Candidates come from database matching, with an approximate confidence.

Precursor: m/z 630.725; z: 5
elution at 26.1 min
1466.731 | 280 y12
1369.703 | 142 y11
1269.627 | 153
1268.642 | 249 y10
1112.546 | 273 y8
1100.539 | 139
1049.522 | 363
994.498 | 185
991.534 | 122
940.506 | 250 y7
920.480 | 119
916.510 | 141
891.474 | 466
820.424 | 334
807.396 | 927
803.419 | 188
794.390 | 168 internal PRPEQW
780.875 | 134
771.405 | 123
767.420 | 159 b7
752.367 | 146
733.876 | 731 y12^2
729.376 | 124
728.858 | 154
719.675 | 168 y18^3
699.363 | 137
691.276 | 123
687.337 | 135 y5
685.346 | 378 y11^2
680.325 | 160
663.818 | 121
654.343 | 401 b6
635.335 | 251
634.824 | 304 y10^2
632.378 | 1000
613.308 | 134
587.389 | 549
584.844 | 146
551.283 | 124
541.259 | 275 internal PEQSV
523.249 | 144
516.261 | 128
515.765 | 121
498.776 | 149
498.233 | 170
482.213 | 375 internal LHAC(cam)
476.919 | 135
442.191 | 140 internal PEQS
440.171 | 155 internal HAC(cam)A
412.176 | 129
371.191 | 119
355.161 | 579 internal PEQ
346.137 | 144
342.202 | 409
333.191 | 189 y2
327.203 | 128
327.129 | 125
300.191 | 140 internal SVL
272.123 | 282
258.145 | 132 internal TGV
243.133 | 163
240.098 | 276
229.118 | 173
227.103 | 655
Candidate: IPEQSVLLLHAC(cam)AHNPTGVD(cam)PRPEQWK, probability 0.40

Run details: Sample origin: Mus musculus. Differentiated mouse C2C12 myotubes were pulse-labelled with heavy SILAC amino acids for 6 or 7 hours. Mitochondrial complexes were separated by blue native PAGE and the gel was cut into 48 slices, to measure protein exchange rates within mitochondrial complexes. Sample conditions: strain: C2C12; material: differentiated myotubes, mitochondrial fraction; treatment: pulsed SILAC heavy arginine and lysine; time: 7 hours labelling. The peptides come from proteins digested with trypsin. For these measurements the instrument was Q Exactive and fragmentation was done by HCD.